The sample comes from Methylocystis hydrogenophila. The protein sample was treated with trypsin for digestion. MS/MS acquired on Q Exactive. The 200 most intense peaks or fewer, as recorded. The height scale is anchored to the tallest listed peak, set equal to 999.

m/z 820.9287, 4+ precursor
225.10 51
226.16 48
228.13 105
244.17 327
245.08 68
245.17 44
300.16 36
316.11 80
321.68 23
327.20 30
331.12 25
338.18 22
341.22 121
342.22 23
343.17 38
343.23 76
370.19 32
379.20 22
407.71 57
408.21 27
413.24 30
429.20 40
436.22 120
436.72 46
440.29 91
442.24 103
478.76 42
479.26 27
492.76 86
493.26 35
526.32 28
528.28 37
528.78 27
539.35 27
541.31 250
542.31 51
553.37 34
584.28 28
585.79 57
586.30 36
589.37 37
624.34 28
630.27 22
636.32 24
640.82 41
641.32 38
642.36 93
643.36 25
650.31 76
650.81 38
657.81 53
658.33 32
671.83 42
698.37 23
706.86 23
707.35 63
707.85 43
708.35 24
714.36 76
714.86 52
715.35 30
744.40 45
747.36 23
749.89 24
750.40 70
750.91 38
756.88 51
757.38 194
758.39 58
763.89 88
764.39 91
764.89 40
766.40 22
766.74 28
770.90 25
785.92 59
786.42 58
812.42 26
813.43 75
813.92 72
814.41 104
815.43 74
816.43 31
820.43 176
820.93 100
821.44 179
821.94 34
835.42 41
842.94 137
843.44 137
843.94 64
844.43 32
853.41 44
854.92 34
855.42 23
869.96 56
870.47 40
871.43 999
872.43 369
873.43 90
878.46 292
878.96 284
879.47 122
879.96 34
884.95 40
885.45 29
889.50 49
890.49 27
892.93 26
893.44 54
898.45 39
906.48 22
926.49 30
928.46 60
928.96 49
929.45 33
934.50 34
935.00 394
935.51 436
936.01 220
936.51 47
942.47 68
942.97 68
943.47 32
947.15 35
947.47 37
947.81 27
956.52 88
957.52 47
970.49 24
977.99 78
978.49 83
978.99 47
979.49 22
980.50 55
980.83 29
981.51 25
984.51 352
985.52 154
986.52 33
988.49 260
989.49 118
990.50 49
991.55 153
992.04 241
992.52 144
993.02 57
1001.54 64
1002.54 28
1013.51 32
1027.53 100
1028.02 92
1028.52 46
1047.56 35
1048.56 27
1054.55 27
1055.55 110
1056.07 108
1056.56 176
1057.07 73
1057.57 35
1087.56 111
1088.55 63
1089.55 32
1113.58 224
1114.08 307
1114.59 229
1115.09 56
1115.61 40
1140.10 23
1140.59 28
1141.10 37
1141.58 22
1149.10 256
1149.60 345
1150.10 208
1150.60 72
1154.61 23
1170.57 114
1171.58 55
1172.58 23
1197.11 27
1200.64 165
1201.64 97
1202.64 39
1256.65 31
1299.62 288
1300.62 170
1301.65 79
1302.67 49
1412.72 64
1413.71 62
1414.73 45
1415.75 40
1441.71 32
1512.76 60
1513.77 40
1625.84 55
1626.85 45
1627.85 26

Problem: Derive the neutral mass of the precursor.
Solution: The expression (m/z − 1.00728) × 4 evaluates to 3279.686 Da.

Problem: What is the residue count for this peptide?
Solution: Residue count: 30.

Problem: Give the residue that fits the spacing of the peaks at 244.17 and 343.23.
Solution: The gap comes to 99.06. The residue that fits is valine (V), residue mass 99.07.

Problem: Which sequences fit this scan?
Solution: RADVVTDGGIADEILANAPLREDHYFVVPK (0.99)

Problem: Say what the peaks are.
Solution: 226.16 y2-H2O+, 228.13 internal GGI, 244.17 y2+, 245.08 internal DE, 245.17 y2+ isotope, 300.16 internal IAD, 316.11 internal ADE, 321.68 b6++, 331.12 internal TDGG, 343.17 b3+, 343.23 y3+, 370.19 b7-H2O++, 379.20 b7++, 407.71 b8++, 408.21 b8++ isotope, 429.20 internal IADE, 436.22 b9++, 436.72 b9++ isotope, 442.24 b4+, 492.76 b10++, 493.26 b10++ isotope, 528.28 b11++, 528.78 b11++ isotope, 541.31 b5+, 542.31 b5+ isotope, 585.79 b12++, 586.30 b12++ isotope, 589.37 y5+, 624.34 b6-H2O+, 642.36 b6+, 643.36 b6+ isotope, 650.31 b13++, 650.81 b13++ isotope, 706.86 b14++, 750.40 y12++, 750.91 y12++ isotope, 757.38 b7+, 758.39 b7+ isotope, 766.40 y20+++, 766.74 y20+++ isotope, 785.92 y13++, 786.42 y13++ isotope, 814.41 b8+, 820.93 precursor++++, 842.94 y14++, 843.44 y14++ isotope, 843.94 y14++ 2nd isotope, 853.41 b9-H2O+, 871.43 b9+, 872.43 b9+ isotope, 873.43 b9+ 2nd isotope, 878.46 y15++, 878.96 y15++ isotope, 879.47 y15++ 2nd isotope, 879.96 y15++ 3rd isotope, 889.50 y7+, 890.49 y7+ isotope, 926.49 y16-NH3++, 935.00 y16++, 935.51 y16++ isotope, 936.01 y16++ 2nd isotope, 936.51 y16++ 3rd isotope, 947.15 b26+++, 947.47 b26+++ isotope, 947.81 b26+++ 2nd isotope, 956.52 a10+, 957.52 a10+ isotope, 984.51 b10+, 985.52 b10+ isotope, 986.52 b10+ 2nd isotope, 991.55 y17++, 992.04 y17++ isotope, 1047.56 y18-NH3++, 1055.55 b11+, 1056.07 y18++, 1056.56 y18++ isotope, 1057.07 y18++ 2nd isotope, 1057.57 y18++ 3rd isotope, 1113.58 y19++, 1114.08 y19++ isotope, 1114.59 y19++ 2nd isotope, 1115.09 y19++ 3rd isotope, 1140.10 y20-H2O++, 1149.10 y20++, 1149.60 y20++ isotope, 1150.10 y20++ 2nd isotope, 1150.60 y20++ 3rd isotope, 1170.57 b12+, 1171.58 b12+ isotope, 1172.58 b12+ 2nd isotope, 1299.62 b13+, 1300.62 b13+ isotope

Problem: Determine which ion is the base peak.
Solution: m/z 871.43, ion b9+, the first 9 residues (RADVVTDGG), charge 1+.

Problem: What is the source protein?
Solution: Aspartyl/glutamyl-tRNA(Asn/Gln) amidotransferase subunit C (gatC, A0A3G8M5A7, Methylocystis rosea), residues 63 to 92.

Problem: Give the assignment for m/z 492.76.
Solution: mz=492.76; ion=b10++; description=the first 10 residues (RADVVTDGGI), charge 2+